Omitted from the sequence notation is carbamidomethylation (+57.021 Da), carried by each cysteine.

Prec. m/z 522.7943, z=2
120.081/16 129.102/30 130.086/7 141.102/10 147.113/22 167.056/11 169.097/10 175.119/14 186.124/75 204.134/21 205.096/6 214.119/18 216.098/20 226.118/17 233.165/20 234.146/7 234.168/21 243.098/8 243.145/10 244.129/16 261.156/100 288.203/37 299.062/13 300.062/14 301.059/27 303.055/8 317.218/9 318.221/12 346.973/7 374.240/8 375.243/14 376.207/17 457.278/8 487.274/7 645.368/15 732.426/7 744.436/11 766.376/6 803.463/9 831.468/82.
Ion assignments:
m/z 175.119: y1
m/z 186.124: a2
m/z 214.119: b2
m/z 288.203: y2
m/z 645.368: y4
m/z 744.436: y5
m/z 831.468: y6
Interpretation: NVSVK[GG]DIR
Est. probability: 0.99
Other candidates: nothing close
Chemical formula: C43H77N15O15 | Calculated monoisotopic mass: 1043.5724 Da | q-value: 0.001

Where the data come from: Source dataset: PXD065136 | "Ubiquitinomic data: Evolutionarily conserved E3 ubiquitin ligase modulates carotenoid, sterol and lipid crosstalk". The biological source of the sample is Phaffia rhodozyma. The protease here was trypsin. Acquired on Q Exactive HF-X with HCD.